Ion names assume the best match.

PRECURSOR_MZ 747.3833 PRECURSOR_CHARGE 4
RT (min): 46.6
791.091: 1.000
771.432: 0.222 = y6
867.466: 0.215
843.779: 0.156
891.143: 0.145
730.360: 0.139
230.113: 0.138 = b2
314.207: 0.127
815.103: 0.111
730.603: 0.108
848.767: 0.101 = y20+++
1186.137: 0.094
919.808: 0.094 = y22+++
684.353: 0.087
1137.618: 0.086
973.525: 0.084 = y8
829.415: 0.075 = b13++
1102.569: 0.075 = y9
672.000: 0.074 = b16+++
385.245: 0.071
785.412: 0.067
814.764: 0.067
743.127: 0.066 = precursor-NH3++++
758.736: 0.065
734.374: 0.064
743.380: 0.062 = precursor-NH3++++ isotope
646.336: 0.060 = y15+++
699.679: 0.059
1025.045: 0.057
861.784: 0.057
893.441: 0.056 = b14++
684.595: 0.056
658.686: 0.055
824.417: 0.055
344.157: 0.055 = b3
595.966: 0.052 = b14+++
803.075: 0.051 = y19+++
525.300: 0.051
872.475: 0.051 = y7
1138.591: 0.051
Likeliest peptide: TQNVHVEIEQRWHQVETTPLREEK
Confidence in the match: 0.90
Calculated mass: 2985.5057 Da; Precursor error: -0.5 ppm; Explained intensity: 30%; Bond coverage: 11 of 23

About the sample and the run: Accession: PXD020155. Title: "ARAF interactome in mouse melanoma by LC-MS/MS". The material is from Mus musculus. Recorded for this sample: strain: NRAS-mutated mouse melanoma cells; material: cultured melanoma cells; medium: HAM F-12 with 10% fetal bovine serum; extract: anti-ARAF immunoprecipitation, on-bead tryptic digest. Proteolysis was carried out with trypsin. Fragmentation by HCD; spectra measured on Q Exactive HF-X.